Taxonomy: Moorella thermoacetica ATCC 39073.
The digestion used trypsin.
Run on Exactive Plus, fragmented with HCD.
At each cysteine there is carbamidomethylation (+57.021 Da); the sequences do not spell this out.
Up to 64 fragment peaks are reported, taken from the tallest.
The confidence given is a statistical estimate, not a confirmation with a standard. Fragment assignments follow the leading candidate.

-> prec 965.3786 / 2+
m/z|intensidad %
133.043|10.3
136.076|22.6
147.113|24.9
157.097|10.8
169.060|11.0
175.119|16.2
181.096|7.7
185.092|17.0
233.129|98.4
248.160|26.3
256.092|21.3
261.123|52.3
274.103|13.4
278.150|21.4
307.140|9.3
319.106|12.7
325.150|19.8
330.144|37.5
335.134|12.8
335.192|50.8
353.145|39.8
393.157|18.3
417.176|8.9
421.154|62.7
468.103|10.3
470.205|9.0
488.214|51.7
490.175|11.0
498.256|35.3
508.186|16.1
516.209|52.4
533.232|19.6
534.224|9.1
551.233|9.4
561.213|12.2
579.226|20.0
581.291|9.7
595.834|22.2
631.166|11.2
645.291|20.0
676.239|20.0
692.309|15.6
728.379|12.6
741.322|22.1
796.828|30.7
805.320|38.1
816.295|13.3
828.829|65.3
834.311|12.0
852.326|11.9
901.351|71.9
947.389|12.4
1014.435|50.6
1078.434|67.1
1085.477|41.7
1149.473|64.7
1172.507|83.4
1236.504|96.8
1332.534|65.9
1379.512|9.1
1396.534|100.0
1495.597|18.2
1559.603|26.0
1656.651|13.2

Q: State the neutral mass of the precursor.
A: The neutral mass is 1928.743 Da, from (m/z − 1.00728) × 2.

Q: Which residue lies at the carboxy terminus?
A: Lysine, K.

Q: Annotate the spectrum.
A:
133.043,imm. C(cam)
136.076,imm. Y
147.113,y1
157.097,int SP-CO
169.060,b2-H2O
185.092,int SP
233.129,int PY-CO
248.160,y2
256.092,b3-H2O
261.123,int PY
274.103,b3
319.106,int CSA
335.192,y3
353.145,b4-H2O
421.154,int PYC
468.103,int CCM(ox)
498.256,y4
508.186,int SPYC
516.209,b5-H2O
534.224,b5
579.226,int PYCSA
581.291,y5-CH4SO
631.166,int CCM(ox)Y
645.291,y5
676.239,b6-H2O
692.309,int PYCSAI
741.322,y6-CH4SO
796.828,y13-CH4SO 2+
805.320,y6
828.829,y13 2+
834.311,b8-H2O
852.326,b8
901.351,y7-CH4SO
947.389,b9-H2O
1014.435,y8-CH4SO
1078.434,y8
1085.477,y9-CH4SO
1149.473,y9
1172.507,y10-CH4SO
1236.504,y10
1332.534,y11-CH4SO
1379.512,y11-NH3
1396.534,y11
1495.597,y12-CH4SO
1559.603,y12
1656.651,y13

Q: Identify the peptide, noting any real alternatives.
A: EGSPYCSAICCM(ox)YSTK (prob. 99%)

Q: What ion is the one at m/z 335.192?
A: Peak at m/z 335.192, assigned y3: the last 3 residues (STK), charge 1+.